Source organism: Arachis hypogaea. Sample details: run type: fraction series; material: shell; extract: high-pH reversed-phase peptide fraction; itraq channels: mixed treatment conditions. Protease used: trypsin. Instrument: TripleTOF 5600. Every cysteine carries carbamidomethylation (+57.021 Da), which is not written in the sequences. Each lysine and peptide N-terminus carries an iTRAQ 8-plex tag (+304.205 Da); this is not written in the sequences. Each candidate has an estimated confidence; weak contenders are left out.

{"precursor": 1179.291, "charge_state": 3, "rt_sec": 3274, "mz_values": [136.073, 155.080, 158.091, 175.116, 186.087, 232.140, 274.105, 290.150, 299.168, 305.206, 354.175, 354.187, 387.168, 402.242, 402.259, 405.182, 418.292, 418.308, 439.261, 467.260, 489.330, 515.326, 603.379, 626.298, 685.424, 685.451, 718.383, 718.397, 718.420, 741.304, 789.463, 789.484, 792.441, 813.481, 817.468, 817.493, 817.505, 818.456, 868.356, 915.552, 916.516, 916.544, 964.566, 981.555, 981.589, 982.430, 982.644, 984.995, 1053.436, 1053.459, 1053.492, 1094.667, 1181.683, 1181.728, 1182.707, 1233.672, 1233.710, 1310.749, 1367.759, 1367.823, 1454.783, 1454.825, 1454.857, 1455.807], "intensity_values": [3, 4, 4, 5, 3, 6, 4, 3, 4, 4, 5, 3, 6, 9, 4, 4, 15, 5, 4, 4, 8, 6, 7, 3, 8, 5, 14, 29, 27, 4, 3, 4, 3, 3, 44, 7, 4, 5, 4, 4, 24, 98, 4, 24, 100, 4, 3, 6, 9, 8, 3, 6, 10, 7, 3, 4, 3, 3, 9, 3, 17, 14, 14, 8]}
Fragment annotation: 175.12: y1 +R, 232.14: y2 +G, 402.24: y4 +GL, 515.33: y5 +L, 685.42: y7 +GL, 813.48: y8 +Q, 981.59: y10 +PA, 1094.67: y11 +I, 1181.68: y12 +S, 1310.75: y13 +E, 1367.76: y14 +G, 1454.78: y15 +S, 418.29: b1 +L, 489.33: b2 +A, 603.38: b3 +N, 718.40: b4 +D, 817.47: b5 +V, 916.54: b6 +V, 1233.67: b9 +PGY, 158.09: y1-NH3, 964.57: y10-NH3, 155.08: int PG, 186.09: int AN, 299.17: int NAI, 354.18: int PAQG, 467.26: int PAQGL, 136.07: Y immonium
Best hit: LANDVVPGYSFGCVNAISGESIPAQGLLGLGR
Reliability: near certain, 99%
Competing matches: n/a
PTMs: only the fixed ones
Molecular formula: C149[13C]7H251N42[15N]O48S
Calculated mass: 3534.8448 Da
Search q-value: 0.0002
Protein: Peptidase A1 domain-containing protein (Ahy_A08g038528, A0A445BTN3)
Taxon: Arachis hypogaea